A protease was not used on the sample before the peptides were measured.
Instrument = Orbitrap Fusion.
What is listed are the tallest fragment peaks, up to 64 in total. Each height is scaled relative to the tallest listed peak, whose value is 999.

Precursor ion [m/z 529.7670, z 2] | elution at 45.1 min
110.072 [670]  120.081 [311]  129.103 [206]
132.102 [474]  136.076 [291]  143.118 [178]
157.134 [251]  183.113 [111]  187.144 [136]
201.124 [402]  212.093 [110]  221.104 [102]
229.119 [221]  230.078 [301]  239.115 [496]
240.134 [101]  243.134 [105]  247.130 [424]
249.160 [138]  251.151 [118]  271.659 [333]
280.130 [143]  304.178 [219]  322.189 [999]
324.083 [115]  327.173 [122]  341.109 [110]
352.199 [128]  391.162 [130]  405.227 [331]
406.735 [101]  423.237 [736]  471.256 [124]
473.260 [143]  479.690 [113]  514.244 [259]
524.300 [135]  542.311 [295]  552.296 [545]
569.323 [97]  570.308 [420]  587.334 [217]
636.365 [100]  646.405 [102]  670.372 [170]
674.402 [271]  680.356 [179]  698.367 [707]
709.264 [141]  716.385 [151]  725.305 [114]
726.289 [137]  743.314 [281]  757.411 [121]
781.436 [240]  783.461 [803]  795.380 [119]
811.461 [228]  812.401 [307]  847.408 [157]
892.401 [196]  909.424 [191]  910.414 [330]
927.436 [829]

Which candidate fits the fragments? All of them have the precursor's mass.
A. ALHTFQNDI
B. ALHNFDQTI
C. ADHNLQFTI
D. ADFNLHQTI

The answer is A. A count of matched b and y ions gives 8 for A, 3 for B, 2 for C and 2 for D.

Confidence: secure
Ions assigned: 110.072 -> Imm-H; 120.081 -> Imm-F; 132.102 -> y1; 157.134 -> a2; 221.104 -> internal HT-H2O; 229.119 -> y2-H2O; 230.078 -> internal ND; 239.115 -> internal HT; 247.130 -> y2; 251.151 -> internal LH; 304.178 -> b3-H2O; 322.189 -> b3; 352.199 -> internal LHT; 405.227 -> b4-H2O; 423.237 -> b4; 514.244 -> internal HTFQ; 542.311 -> a5; 552.296 -> b5-H2O; 570.308 -> b5; 670.372 -> a6; 680.356 -> b6-H2O; 698.367 -> b6; 795.380 -> b7-NH3; 812.401 -> b7; 909.424 -> b8-H2O; 910.414 -> b8-NH3; 927.436 -> b8